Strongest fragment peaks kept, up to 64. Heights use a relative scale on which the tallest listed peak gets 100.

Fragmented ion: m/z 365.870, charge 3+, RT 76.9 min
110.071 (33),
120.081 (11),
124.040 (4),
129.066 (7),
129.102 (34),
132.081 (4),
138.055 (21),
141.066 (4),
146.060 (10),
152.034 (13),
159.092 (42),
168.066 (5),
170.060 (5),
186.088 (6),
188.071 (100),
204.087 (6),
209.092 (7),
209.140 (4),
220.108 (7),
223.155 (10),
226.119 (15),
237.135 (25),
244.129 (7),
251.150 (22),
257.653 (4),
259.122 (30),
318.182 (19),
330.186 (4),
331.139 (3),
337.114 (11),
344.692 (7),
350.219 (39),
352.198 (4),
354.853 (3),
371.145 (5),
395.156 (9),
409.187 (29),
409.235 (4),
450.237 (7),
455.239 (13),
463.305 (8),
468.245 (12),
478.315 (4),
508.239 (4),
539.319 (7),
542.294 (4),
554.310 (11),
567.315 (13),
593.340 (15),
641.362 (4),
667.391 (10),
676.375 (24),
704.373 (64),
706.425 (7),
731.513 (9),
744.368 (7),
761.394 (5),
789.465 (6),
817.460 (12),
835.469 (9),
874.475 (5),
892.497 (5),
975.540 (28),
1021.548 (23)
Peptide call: GQDKLVHLW (0.99)
Mods: none
Formula: C51H78N14O13
Theoretical neutral mass: 1094.5873 Da
Taxon: Homo sapiens
Peak annotations:
ion	m/z
imm. H	110.07
imm. W	159.09
b2	186.09
y2	318.18
internal-LVH	350.22
y3	455.24
internal-LVHL	463.31
internal-KLVH	478.32
b5	542.29
y4	554.31
b6	641.36
y5	667.39
b7-17	761.39
b8-17	874.48
y7-18	892.50
y8-17	1021.55

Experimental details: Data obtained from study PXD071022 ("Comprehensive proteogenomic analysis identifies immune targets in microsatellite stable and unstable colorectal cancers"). Source species: Homo sapiens. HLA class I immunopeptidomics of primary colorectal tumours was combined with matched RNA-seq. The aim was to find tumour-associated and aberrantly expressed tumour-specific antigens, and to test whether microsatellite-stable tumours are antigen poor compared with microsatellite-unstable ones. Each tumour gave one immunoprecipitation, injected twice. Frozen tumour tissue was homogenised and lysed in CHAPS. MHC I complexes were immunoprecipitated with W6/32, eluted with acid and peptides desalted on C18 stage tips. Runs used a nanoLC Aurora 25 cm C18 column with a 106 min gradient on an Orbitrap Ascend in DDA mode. Experimental condition: material: primary tumor tissue (colon); clinical group: gastrointestinal stromal tumor; extract: HLA class I peptides (W6/32 immunoprecipitation). No enzymatic digestion preceded the measurement of these peptides. Acquisition instrument: Orbitrap Ascend.